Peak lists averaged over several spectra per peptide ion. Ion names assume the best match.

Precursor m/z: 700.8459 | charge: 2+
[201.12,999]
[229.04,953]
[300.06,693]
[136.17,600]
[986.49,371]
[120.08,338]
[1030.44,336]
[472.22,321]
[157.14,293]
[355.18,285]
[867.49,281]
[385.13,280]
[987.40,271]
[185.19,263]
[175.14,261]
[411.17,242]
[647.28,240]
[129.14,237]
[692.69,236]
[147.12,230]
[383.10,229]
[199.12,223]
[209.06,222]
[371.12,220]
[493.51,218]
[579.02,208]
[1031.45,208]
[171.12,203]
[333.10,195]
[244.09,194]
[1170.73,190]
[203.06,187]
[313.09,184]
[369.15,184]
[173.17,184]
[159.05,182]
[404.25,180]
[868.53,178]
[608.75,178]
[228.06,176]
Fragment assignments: 147.12 y1+, 333.10 y2+, 404.25 y3+, 647.28 y6+, 867.49 y8+, 1030.44 y9+, 229.04 b2+, 300.06 b3+, 371.12 b4+, 201.12 a2+, 136.17 imm(Y), 159.05 imm(W), 868.53 y8+ isotope, 1031.45 y9+ isotope
Candidates:
#1 DLAAYGYGSVAWK	99%
Mods: none
Theoretical neutral mass: 1399.6772 Da
Bond coverage: 8 of 12

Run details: organism=Zea mays. These are HCD spectra. MS2 resolution: low (0.5 m/z tolerance).